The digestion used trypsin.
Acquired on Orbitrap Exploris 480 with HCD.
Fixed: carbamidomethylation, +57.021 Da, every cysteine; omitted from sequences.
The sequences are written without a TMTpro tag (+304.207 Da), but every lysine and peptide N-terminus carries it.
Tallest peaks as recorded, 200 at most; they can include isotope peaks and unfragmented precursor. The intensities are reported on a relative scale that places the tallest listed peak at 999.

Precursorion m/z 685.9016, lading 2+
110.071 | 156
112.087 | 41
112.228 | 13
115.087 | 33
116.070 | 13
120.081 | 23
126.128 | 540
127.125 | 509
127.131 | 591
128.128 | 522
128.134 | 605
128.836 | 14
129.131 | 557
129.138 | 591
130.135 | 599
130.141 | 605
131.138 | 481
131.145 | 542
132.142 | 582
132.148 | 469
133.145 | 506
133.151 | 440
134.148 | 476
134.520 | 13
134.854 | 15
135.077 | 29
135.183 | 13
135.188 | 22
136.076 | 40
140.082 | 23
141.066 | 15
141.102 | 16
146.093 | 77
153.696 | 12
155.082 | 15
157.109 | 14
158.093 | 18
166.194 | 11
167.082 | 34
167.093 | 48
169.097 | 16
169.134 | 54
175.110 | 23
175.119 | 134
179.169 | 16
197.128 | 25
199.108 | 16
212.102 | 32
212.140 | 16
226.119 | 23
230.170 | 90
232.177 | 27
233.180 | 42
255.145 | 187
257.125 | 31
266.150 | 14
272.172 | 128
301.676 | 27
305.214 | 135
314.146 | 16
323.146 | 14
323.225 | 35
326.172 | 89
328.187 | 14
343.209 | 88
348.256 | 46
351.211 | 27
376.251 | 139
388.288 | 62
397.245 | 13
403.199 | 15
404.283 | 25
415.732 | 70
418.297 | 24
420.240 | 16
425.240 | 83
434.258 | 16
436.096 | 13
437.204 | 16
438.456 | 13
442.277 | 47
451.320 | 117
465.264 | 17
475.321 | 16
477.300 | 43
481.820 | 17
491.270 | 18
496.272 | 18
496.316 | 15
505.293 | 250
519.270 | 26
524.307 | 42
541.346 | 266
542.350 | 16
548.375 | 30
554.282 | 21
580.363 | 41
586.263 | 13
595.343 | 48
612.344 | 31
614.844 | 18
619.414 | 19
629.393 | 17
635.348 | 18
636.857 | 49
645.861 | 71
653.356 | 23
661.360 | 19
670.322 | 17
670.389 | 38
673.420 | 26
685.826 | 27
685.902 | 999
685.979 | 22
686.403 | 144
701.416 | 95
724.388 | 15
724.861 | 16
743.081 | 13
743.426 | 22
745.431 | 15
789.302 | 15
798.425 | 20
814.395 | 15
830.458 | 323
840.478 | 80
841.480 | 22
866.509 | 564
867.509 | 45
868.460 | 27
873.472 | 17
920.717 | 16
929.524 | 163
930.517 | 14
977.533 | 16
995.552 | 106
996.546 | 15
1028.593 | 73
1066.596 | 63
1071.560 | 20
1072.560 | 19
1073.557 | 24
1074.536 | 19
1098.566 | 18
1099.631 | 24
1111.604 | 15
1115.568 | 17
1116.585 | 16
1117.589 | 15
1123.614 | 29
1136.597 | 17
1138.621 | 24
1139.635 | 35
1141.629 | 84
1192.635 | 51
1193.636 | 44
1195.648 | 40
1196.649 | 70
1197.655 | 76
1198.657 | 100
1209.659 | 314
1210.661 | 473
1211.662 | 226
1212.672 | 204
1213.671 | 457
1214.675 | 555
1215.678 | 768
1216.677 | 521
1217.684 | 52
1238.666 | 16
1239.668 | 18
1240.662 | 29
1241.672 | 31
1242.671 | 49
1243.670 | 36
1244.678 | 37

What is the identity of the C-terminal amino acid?
That is arginine (R).

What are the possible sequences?
AEPVEVVAPR, probability 99%

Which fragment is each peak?
112.087 -> Imm-R-NH3, 126.128 -> reporter ion, 127.125 -> reporter ion, 127.131 -> reporter ion, 128.128 -> reporter ion, 128.134 -> reporter ion, 129.131 -> reporter ion, 129.138 -> reporter ion, 130.135 -> reporter ion, 130.141 -> reporter ion, 131.138 -> reporter ion, 131.145 -> reporter ion, 132.142 -> reporter ion, 132.148 -> reporter ion, 133.145 -> reporter ion, 133.151 -> reporter ion, 134.148 -> reporter ion, 157.109 -> y1-H2O, 158.093 -> y1-NH3, 175.119 -> y1, 255.145 -> y2-NH3, 272.172 -> y2, 305.214 -> cleaved tag, 326.172 -> internal EPV, 328.187 -> internal VEV, 343.209 -> y3, 348.256 -> a1, 376.251 -> b1, 425.240 -> y8-NH3 2+, 442.277 -> y4, 477.300 -> a2, 505.293 -> b2, 524.307 -> internal PVEVV, 541.346 -> y5, 542.350 -> y5 isotope, 595.343 -> internal PVEVVA, 653.356 -> y6-NH3, 670.389 -> y6, 673.420 -> a4, 685.902 -> prec 2+, 686.403 -> prec 2+ isotope, 701.416 -> b4, 830.458 -> b5, 866.509 -> y8, 867.509 -> y8 isotope, 929.524 -> b6, 977.533 -> y9-H2O, 995.552 -> y9, 1028.593 -> b7, 1099.631 -> b8

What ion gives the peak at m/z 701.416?
The peak at m/z 701.416 comes from b4, that is, the first 4 residues (AEPV), charge 1+.

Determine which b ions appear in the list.
b1, b2, b4, b5, b6, b7 and b8.

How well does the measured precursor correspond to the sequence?
The mass error is -0.3 ppm, as the calculated m/z is 685.9018.

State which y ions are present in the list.
y1, y2, y3, y4, y5, y6, y8 and y9.